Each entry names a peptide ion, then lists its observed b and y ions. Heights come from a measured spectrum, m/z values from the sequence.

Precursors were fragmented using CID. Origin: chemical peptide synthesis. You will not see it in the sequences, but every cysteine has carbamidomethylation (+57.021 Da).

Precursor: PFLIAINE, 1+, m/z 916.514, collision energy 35
1. 262.103=1 [y_2+]
2. 358.213=18 [b_3+]
3. 375.187=2 [y_3+]
4. 446.225=2 [y_4+]
5. 471.297=23 [b_4+]
6. 542.334=80 [b_5+]
7. 559.309=8 [y_5+]
8. 655.418=100 [b_6+]
9. 672.393=6 [y_6+]
10. 769.461=25 [b_7+]
11. 819.461=2 [y_7+]

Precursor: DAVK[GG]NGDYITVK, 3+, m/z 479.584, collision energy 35
1. 147.113=3 [y_1+]
2. 187.071=22 [b_2+]
3. 230.660=2 [y_4++]
4. 246.181=2 [y_2+]
5. 264.642=2 [b_4++]
6. 286.140=13 [b_3+]
7. 312.192=5 [y_5++]
8. 321.664=3 [b_5++]
9. 347.229=9 [y_3+]
10. 350.175=2 [b_6++]
11. 369.705=3 [y_6++]
12. 398.216=8 [y_7++]
13. 407.688=5 [b_7++]
14. 455.237=15 [y_8++]
15. 460.313=27 [y_4+]
16. 489.220=6 [b_8++]
17. 528.278=4 [b_4+]
18. 545.762=4 [b_9++]
19. 576.306=52 [y_9++]
20. 596.286=4 [b_10++]
21. 623.376=15 [y_5+]
22. 625.841=100 [y_10++]
23. 642.321=2 [b_5+]
24. 645.820=5 [b_11++]
25. 661.359=9 [y_11++]
26. 699.342=2 [b_6+]
27. 738.403=5 [y_6+]
28. 795.425=4 [y_7+]
29. 814.369=1 [b_7+]
30. 909.468=2 [y_8+]

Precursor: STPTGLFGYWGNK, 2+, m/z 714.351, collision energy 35
1. 318.177=1 [y_3+]
2. 504.257=3 [y_4+]
3. 521.261=3 [y_9++]
4. 620.311=100 [y_11++]
5. 667.320=2 [y_5+]
6. 724.341=7 [y_6+]
7. 871.410=9 [y_7+]
8. 924.446=1 [b_9+]
9. 984.494=2 [y_8+]
10. 1041.515=3 [y_9+]
11. 1239.616=4 [y_11+]

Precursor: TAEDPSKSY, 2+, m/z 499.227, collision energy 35
1. 173.092=42 [b_2+]
2. 182.081=21 [y_1+]
3. 269.113=42 [y_2+]
4. 291.150=11 [y_5++]
5. 302.135=20 [b_3+]
6. 365.174=1 [b_7++]
7. 397.208=6 [y_3+]
8. 408.690=4 [b_8++]
9. 413.185=17 [y_7++]
10. 417.162=63 [b_4+]
11. 448.703=5 [y_8++]
12. 484.240=5 [y_4+]
13. 514.214=1 [b_5+]
14. 581.293=99 [y_5+]
15. 601.246=5 [b_6+]
16. 696.320=61 [y_6+]
17. 729.341=49 [b_7+]
18. 816.373=36 [b_8+]
19. 825.362=100 [y_7+]
20. 896.400=2 [y_8+]

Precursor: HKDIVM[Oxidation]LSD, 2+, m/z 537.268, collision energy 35
1. 221.077=19 [y_2+]
2. 247.640=6 [b_4++]
3. 266.161=9 [b_2+]
4. 334.161=13 [y_3+]
5. 370.692=15 [b_6++]
6. 381.188=19 [b_3+]
7. 427.234=100 [b_7++]
8. 468.739=2 [y_8++]
9. 470.750=81 [b_8++]
10. 481.196=30 [y_4+]
11. 494.272=23 [b_4+]
12. 580.265=21 [y_5+]
13. 593.341=49 [b_5+]
14. 693.349=2 [y_6+]
15. 740.376=49 [b_6+]
16. 808.376=6 [y_7+]
17. 853.460=60 [b_7+]
18. 936.471=6 [y_8+]